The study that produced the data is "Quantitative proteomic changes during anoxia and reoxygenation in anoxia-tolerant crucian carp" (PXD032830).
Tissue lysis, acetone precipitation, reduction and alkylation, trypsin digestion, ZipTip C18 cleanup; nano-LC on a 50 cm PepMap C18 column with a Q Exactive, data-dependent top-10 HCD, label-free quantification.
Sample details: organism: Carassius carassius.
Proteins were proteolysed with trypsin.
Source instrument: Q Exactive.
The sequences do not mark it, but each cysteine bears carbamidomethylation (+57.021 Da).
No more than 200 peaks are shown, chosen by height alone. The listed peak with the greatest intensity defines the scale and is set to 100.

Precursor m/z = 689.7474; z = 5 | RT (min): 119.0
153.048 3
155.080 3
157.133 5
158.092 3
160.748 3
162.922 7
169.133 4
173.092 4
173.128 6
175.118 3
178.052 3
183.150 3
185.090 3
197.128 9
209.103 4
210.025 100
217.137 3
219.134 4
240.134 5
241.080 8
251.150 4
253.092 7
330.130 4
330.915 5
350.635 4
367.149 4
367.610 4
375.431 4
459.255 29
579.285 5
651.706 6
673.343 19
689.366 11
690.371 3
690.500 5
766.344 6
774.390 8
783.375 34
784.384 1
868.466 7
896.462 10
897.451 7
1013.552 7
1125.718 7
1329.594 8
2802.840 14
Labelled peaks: 459.255 -> y5, 673.343 -> y7, 774.390 -> y8, 579.285 -> b5, 783.375 -> b7, 896.462 -> b8, 766.344 -> b7-NH3, 868.466 -> a8, 330.130 -> int(EEA), 784.384 -> b7 13C
Call: VIHDNFGIEEALMTTVHAYTATQKTVDGPSAK (0.60)
Neutral mass: 3443.701 Da